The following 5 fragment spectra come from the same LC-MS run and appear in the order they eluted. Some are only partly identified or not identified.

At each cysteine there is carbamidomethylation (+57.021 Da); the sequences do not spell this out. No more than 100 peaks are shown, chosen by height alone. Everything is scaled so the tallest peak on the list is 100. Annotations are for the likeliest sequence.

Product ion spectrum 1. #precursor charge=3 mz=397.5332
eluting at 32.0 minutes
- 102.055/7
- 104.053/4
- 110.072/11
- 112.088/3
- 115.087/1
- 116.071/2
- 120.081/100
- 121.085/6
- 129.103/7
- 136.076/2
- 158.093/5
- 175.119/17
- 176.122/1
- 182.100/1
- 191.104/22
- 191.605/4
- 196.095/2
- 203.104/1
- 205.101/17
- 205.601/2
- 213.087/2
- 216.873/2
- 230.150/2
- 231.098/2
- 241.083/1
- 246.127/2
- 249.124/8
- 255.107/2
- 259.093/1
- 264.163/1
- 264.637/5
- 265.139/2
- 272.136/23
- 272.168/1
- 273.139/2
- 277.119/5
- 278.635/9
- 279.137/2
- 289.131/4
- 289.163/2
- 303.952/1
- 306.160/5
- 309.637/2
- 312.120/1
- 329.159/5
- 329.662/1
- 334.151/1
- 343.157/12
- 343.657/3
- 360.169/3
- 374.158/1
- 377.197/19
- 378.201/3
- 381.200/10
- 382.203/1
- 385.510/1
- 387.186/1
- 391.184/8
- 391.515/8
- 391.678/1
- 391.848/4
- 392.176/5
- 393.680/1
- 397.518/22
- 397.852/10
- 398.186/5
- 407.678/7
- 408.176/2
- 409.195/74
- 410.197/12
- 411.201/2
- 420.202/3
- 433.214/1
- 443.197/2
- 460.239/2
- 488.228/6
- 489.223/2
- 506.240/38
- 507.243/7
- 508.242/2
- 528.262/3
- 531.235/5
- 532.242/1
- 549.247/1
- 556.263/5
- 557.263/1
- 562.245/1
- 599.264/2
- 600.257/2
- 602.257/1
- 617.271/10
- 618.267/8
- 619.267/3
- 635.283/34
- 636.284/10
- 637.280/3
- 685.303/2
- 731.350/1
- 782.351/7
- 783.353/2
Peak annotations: 175.12 y1 +R; 289.16 y2 +N; 420.20 y3 +M; 549.25 y4 +E; 618.27 y5 +S(-h2o); 309.64 y5^2; 731.35 y6 +I; 230.15 b2 +TK; 460.24 b4 +TE; 158.09 y1-NH3; 272.14 y2-NH3; 531.24 y4-H2O; 600.26 y5-H2O; 377.20 b7-H2O^2; 102.06 E immonium; 104.05 M immonium; 112.09 R-NH3 immonium; 176.12 y1 13C; 273.14 y2-NH3 13C; 532.24 y4-H2O 13C; 619.27 y5 13C
Peptide matches:
#1 TKTEIS(-h2o)EMNR (75%)
#2 TKTEISE(-h2o)MNR (15%)
The peaks do not settle the modification site.

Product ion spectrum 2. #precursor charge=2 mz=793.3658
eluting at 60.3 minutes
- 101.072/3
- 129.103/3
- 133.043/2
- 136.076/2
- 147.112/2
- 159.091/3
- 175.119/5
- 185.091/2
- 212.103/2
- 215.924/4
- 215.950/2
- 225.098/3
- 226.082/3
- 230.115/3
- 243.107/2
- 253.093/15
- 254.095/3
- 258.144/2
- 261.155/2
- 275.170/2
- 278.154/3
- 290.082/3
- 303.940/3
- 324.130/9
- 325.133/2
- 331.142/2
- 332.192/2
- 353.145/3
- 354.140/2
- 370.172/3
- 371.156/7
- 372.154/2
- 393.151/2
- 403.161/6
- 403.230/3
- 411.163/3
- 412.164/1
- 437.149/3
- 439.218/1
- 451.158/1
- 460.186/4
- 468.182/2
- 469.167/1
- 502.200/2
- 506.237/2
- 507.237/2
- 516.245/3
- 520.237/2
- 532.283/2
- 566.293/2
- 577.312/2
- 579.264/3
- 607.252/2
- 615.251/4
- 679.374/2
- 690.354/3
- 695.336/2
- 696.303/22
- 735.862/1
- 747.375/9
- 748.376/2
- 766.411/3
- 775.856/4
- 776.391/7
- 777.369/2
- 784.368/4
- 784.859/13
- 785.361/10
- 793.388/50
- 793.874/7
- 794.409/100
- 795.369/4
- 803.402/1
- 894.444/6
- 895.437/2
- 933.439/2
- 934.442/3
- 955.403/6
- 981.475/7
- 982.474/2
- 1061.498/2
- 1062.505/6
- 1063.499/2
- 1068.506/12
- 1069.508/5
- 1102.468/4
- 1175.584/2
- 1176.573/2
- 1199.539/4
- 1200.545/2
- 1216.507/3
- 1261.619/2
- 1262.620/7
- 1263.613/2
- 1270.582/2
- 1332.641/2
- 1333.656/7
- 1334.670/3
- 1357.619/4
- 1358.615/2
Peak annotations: 175.12 y1 +R; 803.40 y7; 934.44 y8 +M; 1062.51 y9 +Q; 1175.58 y10 +I; 1262.62 y11 +S; 1333.66 y12 +A; 735.86 y13^2 +H; 253.09 b2 +DH; 324.13 b3 +A; 411.16 b4 +S; 1068.51 b10; 393.15 b4-H2O; 506.24 b5-H2O; 225.10 a2; 784.37 precursor-H2O^2; 784.86 precursor-NH3^2; 101.07 Q immonium; 254.10 b2 13C; 325.13 b3 13C; 412.16 b4 13C; 785.36 precursor-NH3^2 13C; 1069.51 b10 13C; 1334.67 y12 13C
Peptide matches:
#1 DHASIQMN(deam)VAEVDR (80%)
#2 none of these (20%)

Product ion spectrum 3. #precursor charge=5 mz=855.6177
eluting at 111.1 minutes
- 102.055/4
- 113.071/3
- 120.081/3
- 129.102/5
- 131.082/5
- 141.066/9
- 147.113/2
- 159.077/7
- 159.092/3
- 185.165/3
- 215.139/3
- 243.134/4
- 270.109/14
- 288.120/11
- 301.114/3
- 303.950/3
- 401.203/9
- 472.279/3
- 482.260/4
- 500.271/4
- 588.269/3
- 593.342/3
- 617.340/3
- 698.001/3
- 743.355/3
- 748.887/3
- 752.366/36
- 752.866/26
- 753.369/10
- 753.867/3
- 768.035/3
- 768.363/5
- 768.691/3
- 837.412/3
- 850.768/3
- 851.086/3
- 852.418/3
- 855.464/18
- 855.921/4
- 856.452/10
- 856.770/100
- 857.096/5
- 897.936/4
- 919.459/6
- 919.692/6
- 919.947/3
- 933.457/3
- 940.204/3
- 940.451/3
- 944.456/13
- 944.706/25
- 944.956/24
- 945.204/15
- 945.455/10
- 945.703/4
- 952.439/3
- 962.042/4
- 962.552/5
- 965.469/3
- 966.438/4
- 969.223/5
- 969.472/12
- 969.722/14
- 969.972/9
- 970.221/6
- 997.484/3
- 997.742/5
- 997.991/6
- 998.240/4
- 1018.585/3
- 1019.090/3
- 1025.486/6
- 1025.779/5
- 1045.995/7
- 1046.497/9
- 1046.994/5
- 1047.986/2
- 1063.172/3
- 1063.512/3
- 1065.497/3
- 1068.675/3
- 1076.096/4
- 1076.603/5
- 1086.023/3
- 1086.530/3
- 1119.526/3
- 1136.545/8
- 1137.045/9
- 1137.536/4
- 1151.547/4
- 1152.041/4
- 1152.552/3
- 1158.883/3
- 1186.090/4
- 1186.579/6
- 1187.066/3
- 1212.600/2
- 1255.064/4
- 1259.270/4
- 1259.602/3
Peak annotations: 147.11 y1 +K; 593.34 y5; 837.41 y7 +EN(deam); 952.44 y8 +D; 1212.60 y10 +FL; 752.37 y13^2 +PGH; 1046.00 y18^2; 1151.55 y20^2 +PN; 768.04 y20^3; 159.08 b2 +GT; 288.12 b3 +E; 401.20 b4 +L; 500.27 b5 +V; 129.10 y1-H2O; 743.36 y13-H2O^2; 141.07 b2-H2O; 270.11 b3-H2O; 482.26 b5-H2O; 131.08 a2; 472.28 a5; 588.27 int PEVFD; 102.06 E immonium; 120.08 F immonium; 752.87 y13^2 13C; 753.37 y13^2 13C2; 753.87 y13^2 13C3; 768.36 y20^3 13C; 768.69 y20^3 13C2; 1046.50 y18^2 13C; 1046.99 y18^2 13C2; 1152.04 y20^2 13C; 1152.55 y20^2 13C2
Peptide matches:
#1 GTELVTSLTSVLHDDKEFPNPEVFDPGHFLDEN(deam)GNFKK (85%)
#2 none of these (15%)
Backbone bonds with an ion: 12 of 37
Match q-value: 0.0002

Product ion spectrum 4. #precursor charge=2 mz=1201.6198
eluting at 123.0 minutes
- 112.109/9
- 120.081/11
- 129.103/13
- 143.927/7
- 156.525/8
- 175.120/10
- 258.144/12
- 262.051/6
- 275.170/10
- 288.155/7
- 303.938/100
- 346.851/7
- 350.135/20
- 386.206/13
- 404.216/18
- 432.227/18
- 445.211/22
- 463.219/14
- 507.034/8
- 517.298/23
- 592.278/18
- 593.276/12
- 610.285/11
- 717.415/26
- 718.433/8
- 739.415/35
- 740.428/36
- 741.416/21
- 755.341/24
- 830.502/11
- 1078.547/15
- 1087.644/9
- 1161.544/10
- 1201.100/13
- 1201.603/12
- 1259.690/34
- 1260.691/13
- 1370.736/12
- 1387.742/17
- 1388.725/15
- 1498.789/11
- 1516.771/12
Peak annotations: 275.17 y2 +QK; 404.22 y3 +E; 517.30 y4 +L; 717.42 y6 +SI; 830.50 y7 +L; 1087.64 y10 +SGL; 1259.69 y12 +GD; 1387.74 y13 +Q; 350.14 b3 +EYG; 463.22 b4 +L; 610.29 b5 +F; 129.10 y1-H2O; 258.14 y2-NH3; 386.21 y3-H2O; 1370.74 y13-NH3; 1498.79 y14-NH3; 445.21 b4-H2O; 592.28 b5-H2O; 755.34 b6-H2O; 120.08 F immonium; 593.28 b5-H2O 13C; 1260.69 y12 13C
Peptide matches:
#1 EYGLFYLQQGDSGLLSILEQK isolated at M+1 (90%)
Backbone bonds with an ion: 11 of 20
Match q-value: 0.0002

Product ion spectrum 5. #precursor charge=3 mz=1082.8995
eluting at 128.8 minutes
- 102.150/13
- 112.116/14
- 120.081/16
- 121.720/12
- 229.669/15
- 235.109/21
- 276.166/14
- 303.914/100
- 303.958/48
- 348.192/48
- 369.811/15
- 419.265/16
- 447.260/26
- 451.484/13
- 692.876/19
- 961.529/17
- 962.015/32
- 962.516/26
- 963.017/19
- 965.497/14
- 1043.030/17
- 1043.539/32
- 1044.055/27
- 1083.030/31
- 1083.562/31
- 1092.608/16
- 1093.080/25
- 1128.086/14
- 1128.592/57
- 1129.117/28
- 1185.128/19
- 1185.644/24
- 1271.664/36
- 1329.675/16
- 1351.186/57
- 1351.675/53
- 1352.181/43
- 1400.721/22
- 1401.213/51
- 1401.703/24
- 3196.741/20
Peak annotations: 962.02 y21^2; 1043.54 y22^2 +Y; 1093.08 y23^2 +V; 1128.59 y24^2 +A; 1185.13 y25^2 +I; 1351.19 y28^2 +CGD; 1400.72 y29^2 +V; 235.11 b2 +YA; 348.19 b3 +L; 447.26 b4 +V; 419.27 a4; 962.52 y21^2 13C; 963.02 y21^2 13C2; 1401.21 y29^2 13C; 1401.70 y29^2 13C2
Peptide matches:
#1 YALVVCGDIAVYPSGN(deam)ARPTGGAGAVAMLIGPK (60%)
#2 none of these (40%)

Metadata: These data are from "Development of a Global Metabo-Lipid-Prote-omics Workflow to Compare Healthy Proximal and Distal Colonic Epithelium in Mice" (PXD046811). The material is from Mus musculus. Sample details: genotype: wild type; health: healthy. Protein digestion was performed with trypsin. The spectra come from Q Exactive HF-X, and fragmentation was by HCD.